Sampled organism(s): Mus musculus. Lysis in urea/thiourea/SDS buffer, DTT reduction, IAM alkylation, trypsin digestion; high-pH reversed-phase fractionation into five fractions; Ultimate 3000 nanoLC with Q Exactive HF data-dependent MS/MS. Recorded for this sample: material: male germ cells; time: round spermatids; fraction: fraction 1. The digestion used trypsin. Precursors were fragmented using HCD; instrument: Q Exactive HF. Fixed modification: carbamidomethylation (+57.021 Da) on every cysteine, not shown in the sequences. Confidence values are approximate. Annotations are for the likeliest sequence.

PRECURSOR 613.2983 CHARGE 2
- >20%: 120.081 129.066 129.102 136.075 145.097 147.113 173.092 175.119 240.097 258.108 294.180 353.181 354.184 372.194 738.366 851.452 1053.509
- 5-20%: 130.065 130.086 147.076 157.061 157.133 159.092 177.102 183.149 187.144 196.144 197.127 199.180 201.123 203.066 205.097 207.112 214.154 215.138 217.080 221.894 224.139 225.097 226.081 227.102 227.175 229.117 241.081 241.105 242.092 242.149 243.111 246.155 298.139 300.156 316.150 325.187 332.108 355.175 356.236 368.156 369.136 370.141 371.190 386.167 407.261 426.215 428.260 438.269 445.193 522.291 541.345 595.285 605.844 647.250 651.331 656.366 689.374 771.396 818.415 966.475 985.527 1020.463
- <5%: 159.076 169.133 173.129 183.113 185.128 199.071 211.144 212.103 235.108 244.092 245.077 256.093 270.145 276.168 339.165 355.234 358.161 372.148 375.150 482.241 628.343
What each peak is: Imm-F 120.08, y_1-H2O 129.10, y_1-NH3 130.09, a_2 145.10, y_1 147.11, b_2 173.09, y_2-H2O 276.17, y_2 294.18, internal-SDL-H2O 298.14, internal-SDL 316.15, internal-SED 332.11, internal-EDL 358.16, b_4 375.15, y_3 407.26, internal-DLSE 445.19, y_4 522.29, y_5 651.33, y_6 738.37, y_7 851.45, y_8 966.48, y_9 1053.51
Proposed peptide: TASDLSEDLFK (prob. 99%)
PTMs: none
Mass error: -4.4 ppm
Backbone bonds with an ion: 9 of 10
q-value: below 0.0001
Protein match: RNA polymerase-associated protein RTF1 homolog (Rtf1, A2AQ19)
Position in protein: 655-665